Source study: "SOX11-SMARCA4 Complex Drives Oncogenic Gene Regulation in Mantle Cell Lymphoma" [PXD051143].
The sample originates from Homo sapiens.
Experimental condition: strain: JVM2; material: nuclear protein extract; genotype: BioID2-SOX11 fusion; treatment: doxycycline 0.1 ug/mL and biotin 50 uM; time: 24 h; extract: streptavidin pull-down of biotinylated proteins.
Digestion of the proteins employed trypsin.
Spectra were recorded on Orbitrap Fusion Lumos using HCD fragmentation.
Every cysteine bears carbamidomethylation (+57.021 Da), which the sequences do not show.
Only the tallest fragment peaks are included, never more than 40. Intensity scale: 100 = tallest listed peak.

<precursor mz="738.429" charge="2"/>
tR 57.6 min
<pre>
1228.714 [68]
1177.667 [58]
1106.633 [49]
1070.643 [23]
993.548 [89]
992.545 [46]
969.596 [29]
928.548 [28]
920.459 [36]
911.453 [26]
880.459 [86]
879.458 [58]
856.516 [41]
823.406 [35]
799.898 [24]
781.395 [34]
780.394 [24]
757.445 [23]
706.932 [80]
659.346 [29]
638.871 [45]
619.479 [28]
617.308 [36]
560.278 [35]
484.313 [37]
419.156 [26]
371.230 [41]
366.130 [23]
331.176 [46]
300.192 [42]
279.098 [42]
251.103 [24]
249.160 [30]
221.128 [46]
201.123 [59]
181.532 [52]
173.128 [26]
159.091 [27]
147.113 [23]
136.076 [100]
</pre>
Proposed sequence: SLVALLVETQM(+15.99)KK (prob. 0.99)
Calculated mass: 1474.8429 Da
Bonds covered: 7 of 12
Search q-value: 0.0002
Peak assignments:
<pre>
1228.714 [68] "unassigned"
1177.667 [58] "unassigned"
1106.633 [49] "unassigned"
1070.643 [23] "unassigned"
993.548 [89] "unassigned"
992.545 [46] "y8+"
969.596 [29] "unassigned"
928.548 [28] "y8-CH4SO+"
920.459 [36] "unassigned"
911.453 [26] "unassigned"
880.459 [86] "unassigned"
879.458 [58] "y7+"
856.516 [41] "unassigned"
823.406 [35] "unassigned"
799.898 [24] "unassigned"
781.395 [34] "unassigned"
780.394 [24] "y6+"
757.445 [23] "unassigned"
706.932 [80] "unassigned"
659.346 [29] "unassigned"
638.871 [45] "unassigned"
619.479 [28] "unassigned"
617.308 [36] "unassigned"
560.278 [35] "unassigned"
484.313 [37] "b5+"
419.156 [26] "unassigned"
371.230 [41] "b4+"
366.130 [23] "unassigned"
331.176 [46] "unassigned"
300.192 [42] "b3+"
279.098 [42] "unassigned"
251.103 [24] "unassigned"
249.160 [30] "unassigned"
221.128 [46] "unassigned"
201.123 [59] "b2+"
181.532 [52] "unassigned"
173.128 [26] "a2+"
159.091 [27] "unassigned"
147.113 [23] "y1+"
136.076 [100] "unassigned"
</pre>